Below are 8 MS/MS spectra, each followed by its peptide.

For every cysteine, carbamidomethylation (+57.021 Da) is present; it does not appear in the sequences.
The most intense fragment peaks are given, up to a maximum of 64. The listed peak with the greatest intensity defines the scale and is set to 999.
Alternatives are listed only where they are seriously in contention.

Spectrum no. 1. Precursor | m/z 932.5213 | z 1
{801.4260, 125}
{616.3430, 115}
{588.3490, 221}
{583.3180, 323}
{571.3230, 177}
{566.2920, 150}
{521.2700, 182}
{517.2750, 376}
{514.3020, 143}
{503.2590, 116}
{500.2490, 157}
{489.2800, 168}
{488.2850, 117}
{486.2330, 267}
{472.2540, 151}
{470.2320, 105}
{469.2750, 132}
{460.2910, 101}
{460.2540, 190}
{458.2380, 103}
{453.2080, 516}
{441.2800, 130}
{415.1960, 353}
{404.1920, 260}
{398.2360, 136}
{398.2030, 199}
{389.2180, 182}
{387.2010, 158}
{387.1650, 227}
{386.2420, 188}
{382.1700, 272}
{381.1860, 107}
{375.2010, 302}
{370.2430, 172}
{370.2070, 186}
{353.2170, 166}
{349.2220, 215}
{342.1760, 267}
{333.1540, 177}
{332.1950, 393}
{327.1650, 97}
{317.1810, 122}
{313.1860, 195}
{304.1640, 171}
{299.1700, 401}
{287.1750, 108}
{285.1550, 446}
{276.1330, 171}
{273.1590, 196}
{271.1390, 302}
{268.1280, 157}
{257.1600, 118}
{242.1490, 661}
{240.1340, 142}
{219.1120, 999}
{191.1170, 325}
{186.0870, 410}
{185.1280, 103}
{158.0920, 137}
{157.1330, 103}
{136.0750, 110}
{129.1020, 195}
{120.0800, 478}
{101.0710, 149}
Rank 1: FALQGVNAL
ID confidence: secure, 99%
Modified residues: none; Elemental formula: C43H69N11O12; Precursor error: +1.4 ppm; Measured neutral mass: 931.514 Da; Stretches of unproven order: F1-A2, N7-A8
Peaks accounted for: y_3 = 317.1810, b_2 = 219.1120, b_3 = 332.1950, b_4 = 460.2540, b_5 = 517.2750, b_6 = 616.3430, b_8 = 801.4260, y_2-H2O = 185.1280, y_3-H2O = 299.1700, y_4-H2O = 398.2360, b_5-NH3 = 500.2490, a_2 = 191.1170, a_5 = 489.2800, a_6 = 588.3490, int(GVN) = 271.1390, int(QGV) = 285.1550, int(ALQ) = 313.1860, int(GVNA) = 342.1760, int(ALQG) = 370.2070, immonium Q = 101.0710, immonium F = 120.0800

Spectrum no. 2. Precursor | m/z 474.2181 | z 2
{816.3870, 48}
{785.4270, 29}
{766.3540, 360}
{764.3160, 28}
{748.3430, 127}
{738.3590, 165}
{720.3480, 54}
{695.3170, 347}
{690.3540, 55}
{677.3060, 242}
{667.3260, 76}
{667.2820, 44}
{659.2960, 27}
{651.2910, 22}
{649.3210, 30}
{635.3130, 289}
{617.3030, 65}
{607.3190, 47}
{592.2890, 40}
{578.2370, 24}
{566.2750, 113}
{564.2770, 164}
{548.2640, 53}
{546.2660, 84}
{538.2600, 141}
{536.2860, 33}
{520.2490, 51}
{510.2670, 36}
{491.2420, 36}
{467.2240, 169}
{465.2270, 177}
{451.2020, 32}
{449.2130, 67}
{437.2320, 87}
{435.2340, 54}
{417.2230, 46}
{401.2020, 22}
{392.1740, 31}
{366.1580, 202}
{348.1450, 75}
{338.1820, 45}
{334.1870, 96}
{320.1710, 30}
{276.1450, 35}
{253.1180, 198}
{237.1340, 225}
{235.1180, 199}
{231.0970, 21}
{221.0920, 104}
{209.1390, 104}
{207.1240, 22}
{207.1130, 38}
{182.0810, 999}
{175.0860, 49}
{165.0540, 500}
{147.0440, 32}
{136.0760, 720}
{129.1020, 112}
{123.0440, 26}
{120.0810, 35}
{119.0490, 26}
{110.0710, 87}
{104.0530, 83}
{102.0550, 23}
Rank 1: MPHVTEAY
ID confidence: secure, 99%
Modified residues: none; Elemental formula: C42H62N10O13S; Precursor error: -0.2 ppm; Measured neutral mass: 946.422 Da; Stretches of unproven order: P2-H3
Peaks accounted for: y_1 = 182.0810, y_2 = 253.1180, y_7 = 816.3870, b_3 = 366.1580, b_4 = 465.2270, b_5 = 566.2750, b_6 = 695.3170, b_7 = 766.3540, b_3-H2O = 348.1450, b_5-H2O = 548.2640, b_6-H2O = 677.3060, b_7-H2O = 748.3430, a_4 = 437.2320, a_6 = 667.3260, a_7 = 738.3590, int(PH-CO) = 207.1240, int(HV-CO) = 209.1390, int(TE) = 231.0970, int(PH) = 235.1180, int(HV) = 237.1340, int(HVT-H2O) = 320.1710, int(PHV) = 334.1870, int(HVT) = 338.1820, int(VTEA) = 401.2020, int(PHVT) = 435.2340, int(HVTE) = 467.2240, int(PHVTE) = 564.2770, int(PHVTEA) = 635.3130, immonium E = 102.0550, immonium M = 104.0530, immonium H = 110.0710, immonium Y = 136.0760

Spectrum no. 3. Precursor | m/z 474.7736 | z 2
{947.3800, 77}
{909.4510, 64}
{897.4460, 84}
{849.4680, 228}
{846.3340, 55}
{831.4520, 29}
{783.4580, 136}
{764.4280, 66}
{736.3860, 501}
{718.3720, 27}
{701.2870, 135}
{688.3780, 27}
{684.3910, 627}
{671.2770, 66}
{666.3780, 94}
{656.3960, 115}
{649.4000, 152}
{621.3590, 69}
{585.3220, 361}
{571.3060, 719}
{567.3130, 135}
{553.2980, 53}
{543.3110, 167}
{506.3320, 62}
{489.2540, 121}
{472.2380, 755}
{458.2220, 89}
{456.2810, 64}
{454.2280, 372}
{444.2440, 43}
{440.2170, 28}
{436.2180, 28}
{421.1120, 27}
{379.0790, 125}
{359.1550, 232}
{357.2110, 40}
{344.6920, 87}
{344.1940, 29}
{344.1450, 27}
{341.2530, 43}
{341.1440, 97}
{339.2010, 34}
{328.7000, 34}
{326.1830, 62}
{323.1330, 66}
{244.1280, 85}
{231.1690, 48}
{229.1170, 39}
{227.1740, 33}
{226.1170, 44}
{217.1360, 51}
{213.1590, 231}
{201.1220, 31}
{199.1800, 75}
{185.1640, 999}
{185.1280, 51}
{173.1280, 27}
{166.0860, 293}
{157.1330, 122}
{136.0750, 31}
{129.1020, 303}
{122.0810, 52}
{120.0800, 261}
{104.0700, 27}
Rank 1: VLDDKLVF
ID confidence: secure, 99%
Modified residues: none; Elemental formula: C45H73N9O13; Precursor error: -0.1 ppm; Measured neutral mass: 947.533 Da; Stretches of unproven order: none
Peaks accounted for: y_1 = 166.0860, y_4 = 506.3320, y_5 = 621.3590, y_6 = 736.3860, y_7 = 849.4680, b_2 = 213.1590, b_5 = 571.3060, b_6 = 684.3910, b_7 = 783.4580, y_6-H2O = 718.3720, y_7-H2O = 831.4520, b_5-H2O = 553.2980, b_6-H2O = 666.3780, a_2 = 185.1640, a_5 = 543.3110, a_6 = 656.3960, int(LD-CO) = 201.1220, int(LD) = 229.1170, int(DK) = 244.1280, int(KLV) = 341.2530, int(LDD) = 344.1450, int(DKL) = 357.2110, int(DDK) = 359.1550, int(DKLV) = 456.2810, int(LDDK) = 472.2380, immonium F = 120.0800

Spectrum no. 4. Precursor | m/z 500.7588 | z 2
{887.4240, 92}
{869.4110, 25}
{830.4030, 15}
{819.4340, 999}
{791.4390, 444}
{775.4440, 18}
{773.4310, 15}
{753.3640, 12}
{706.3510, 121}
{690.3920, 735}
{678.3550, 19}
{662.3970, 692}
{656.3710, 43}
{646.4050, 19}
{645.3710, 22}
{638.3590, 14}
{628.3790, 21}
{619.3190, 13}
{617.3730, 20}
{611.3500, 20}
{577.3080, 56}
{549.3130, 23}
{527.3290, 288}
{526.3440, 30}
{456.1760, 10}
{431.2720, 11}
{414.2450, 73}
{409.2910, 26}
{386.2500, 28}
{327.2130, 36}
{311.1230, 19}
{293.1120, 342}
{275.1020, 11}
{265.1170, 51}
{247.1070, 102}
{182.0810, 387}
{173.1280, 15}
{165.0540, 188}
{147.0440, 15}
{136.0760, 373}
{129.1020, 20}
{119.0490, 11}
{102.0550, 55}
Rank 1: LGRSIYEY
ID confidence: secure, 99%
Modified residues: none; Elemental formula: C46H69N11O14; Precursor error: +0.5 ppm; Measured neutral mass: 999.503 Da; Stretches of unproven order: none
Peaks accounted for: y_1 = 182.0810, y_2 = 311.1230, y_6 = 830.4030, y_7 = 887.4240, b_3 = 327.2130, b_4 = 414.2450, b_5 = 527.3290, b_6 = 690.3920, b_7 = 819.4340, y_2-H2O = 293.1120, y_3-H2O = 456.1760, y_7-H2O = 869.4110, a_4 = 386.2500, a_6 = 662.3970, a_7 = 791.4390, immonium E = 102.0550, immonium Y = 136.0760

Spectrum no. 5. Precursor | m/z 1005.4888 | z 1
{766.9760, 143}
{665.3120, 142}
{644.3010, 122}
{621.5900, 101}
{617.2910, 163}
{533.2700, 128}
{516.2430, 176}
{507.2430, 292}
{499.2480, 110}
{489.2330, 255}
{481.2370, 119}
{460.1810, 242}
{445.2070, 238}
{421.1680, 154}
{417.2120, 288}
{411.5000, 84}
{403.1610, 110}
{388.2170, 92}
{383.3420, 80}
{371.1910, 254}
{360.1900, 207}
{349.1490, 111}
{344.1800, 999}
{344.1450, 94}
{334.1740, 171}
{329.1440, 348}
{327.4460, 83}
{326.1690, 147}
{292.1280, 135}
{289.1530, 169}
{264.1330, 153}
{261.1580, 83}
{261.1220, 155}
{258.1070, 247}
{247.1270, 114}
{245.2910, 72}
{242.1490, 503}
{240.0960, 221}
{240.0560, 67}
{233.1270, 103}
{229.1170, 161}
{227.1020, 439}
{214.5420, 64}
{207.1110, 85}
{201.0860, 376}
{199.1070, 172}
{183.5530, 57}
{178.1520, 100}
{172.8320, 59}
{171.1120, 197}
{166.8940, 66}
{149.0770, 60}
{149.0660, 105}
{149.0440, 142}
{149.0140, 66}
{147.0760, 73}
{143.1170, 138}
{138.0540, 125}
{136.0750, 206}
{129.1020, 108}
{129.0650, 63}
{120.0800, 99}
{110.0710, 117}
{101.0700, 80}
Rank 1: GLAEQYPEV
ID confidence: secure, 99%
Modified residues: none; Elemental formula: C45H68N10O16; Precursor error: +0.0 ppm; Measured neutral mass: 1004.482 Da; Stretches of unproven order: G1-L2, E8-V9
Peaks accounted for: y_2 = 247.1270, y_3 = 344.1800, y_4 = 507.2430, b_2 = 171.1120, b_3 = 242.1490, b_4 = 371.1910, b_5 = 499.2480, y_2-H2O = 229.1170, y_3-H2O = 326.1690, y_4-H2O = 489.2330, y_5-H2O = 617.2910, b_5-H2O = 481.2370, b_6-H2O = 644.3010, a_2 = 143.1170, int(AEQ) = 329.1440, int(EQY-H2O) = 403.1610, int(EQY) = 421.1680, immonium Q = 101.0700, immonium Y = 136.0750

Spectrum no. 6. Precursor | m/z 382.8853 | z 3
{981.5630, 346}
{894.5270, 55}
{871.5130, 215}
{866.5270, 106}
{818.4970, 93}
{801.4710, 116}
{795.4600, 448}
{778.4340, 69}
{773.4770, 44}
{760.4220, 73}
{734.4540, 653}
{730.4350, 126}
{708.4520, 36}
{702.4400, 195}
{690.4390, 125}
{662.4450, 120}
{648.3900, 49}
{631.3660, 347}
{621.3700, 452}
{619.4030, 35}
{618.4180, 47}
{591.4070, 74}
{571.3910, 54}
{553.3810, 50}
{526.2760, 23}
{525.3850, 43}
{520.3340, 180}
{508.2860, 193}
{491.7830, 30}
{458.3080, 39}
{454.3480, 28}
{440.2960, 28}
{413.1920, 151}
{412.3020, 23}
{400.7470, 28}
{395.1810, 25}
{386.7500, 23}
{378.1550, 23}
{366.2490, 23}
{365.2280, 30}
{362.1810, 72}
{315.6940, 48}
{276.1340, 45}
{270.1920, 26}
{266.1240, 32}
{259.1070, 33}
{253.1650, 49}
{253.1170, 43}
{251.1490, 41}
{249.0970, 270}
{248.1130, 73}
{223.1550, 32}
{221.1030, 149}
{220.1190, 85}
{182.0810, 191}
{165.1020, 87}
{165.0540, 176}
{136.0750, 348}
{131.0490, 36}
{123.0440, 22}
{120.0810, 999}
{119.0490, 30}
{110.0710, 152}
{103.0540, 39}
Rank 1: FQHLLRVAY
ID confidence: secure, 99%
Modified residues: none; Elemental formula: C55H83N15O12; Precursor error: -0.4 ppm; Measured neutral mass: 1145.634 Da; Stretches of unproven order: F1-Q2
Peaks accounted for: y_1 = 182.0810, y_2 = 253.1170, y_4 = 508.2860, y_5 = 621.3700, y_6 = 734.4540, y_7 = 871.5130, b_2 = 276.1340, b_3 = 413.1920, b_4 = 526.2760, b_6 = 795.4600, b_7 = 894.5270, b_2-NH3 = 259.1070, b_3-H2O = 395.1810, b_6-NH3 = 778.4340, int(HL-CO) = 223.1550, int(HL) = 251.1490, int(QH) = 266.1240, int(LR) = 270.1920, int(LRVA) = 440.2960, int(HLLR) = 520.3340, immonium H = 110.0710, immonium F = 120.0810, immonium Y = 136.0750

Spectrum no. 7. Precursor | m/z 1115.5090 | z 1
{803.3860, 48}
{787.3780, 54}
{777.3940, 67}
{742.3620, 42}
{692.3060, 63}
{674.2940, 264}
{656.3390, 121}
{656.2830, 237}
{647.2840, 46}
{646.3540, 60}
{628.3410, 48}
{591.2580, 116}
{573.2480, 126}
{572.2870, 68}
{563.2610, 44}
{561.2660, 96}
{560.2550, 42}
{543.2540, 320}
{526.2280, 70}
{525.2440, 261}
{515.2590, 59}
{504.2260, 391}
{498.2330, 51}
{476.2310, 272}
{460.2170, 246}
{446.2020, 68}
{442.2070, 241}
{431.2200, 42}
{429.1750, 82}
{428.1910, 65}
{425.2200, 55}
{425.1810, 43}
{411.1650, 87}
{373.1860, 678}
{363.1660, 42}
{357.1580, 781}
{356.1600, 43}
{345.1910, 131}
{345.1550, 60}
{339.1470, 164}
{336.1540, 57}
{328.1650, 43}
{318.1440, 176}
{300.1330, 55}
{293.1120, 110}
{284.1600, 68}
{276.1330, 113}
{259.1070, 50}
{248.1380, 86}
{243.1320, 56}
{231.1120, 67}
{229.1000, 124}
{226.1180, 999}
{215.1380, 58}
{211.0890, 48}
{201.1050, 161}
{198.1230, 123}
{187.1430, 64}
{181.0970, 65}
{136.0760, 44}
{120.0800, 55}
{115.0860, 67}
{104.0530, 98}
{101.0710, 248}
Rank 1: MPQFSTIEY
ID confidence: secure, 99%
Modified residues: none; Elemental formula: C51H74N10O16S; Precursor error: +1.1 ppm; Measured neutral mass: 1114.502 Da; Stretches of unproven order: M1-P2, I7-Y9
Peaks accounted for: b_2 = 229.1000, b_3 = 357.1580, b_4 = 504.2260, b_5 = 591.2580, b_6 = 692.3060, y_2-H2O = 293.1120, b_5-H2O = 573.2480, b_6-H2O = 674.2940, b_7-H2O = 787.3780, a_2 = 201.1050, a_4 = 476.2310, a_5 = 563.2610, int(FST-H2O) = 318.1440, int(FST) = 336.1540, int(QFS-H2O) = 345.1550, int(QFS) = 363.1660, int(PQF) = 373.1860, int(PQFS) = 460.2170, int(PQFST) = 561.2660, immonium Q = 101.0710, immonium M = 104.0530, immonium F = 120.0800, immonium Y = 136.0760

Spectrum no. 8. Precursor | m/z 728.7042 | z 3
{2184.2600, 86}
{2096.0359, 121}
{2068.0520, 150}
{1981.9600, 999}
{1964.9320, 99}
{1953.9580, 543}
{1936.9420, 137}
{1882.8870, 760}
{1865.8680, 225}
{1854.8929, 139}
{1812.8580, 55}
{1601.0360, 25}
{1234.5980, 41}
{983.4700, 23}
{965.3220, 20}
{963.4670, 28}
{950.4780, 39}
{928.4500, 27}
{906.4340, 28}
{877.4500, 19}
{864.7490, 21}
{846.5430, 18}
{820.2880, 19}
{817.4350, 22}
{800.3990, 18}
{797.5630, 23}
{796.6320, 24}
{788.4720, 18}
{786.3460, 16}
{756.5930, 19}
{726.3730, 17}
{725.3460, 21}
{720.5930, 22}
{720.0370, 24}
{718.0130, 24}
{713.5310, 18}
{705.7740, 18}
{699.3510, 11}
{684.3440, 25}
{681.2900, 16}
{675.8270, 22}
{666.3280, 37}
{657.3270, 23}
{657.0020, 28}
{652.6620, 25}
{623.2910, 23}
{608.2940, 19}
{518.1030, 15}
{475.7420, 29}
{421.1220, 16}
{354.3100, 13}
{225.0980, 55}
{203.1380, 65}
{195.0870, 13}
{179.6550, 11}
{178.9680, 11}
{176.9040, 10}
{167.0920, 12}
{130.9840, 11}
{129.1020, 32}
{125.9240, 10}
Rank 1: SHQKRTPDFHDKYGNAVLA
ID confidence: probable, 90%
Modified residues: none; Elemental formula: C96H146N30O29; Precursor error: +1.6 ppm; Measured neutral mass: 2183.091 Da; Stretches of unproven order: S1-H2, Q3-D8, F9-H10, D11-N15, L18-A19
Peaks accounted for: y_2 = 203.1380, b_2 = 225.0980, b_8 = 950.4780, b_8 2+ = 475.7420, b_10 = 1234.5980, b_15 2+ = 906.4340, b_16 = 1882.8870, b_17 = 1981.9600, b_7-H2O = 817.4350, b_16-NH3 = 1865.8680, b_17-NH3 = 1964.9320, a_16 = 1854.8929, a_17 = 1953.9580

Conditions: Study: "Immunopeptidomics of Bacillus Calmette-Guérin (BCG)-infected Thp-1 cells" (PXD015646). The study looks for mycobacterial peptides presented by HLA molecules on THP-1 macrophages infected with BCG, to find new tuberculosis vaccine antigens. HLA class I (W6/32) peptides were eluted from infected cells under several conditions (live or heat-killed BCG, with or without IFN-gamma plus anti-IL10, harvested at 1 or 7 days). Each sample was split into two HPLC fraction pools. The peptides went into the measurement without being digested by a protease. Instrument for these spectra: Orbitrap Fusion Lumos.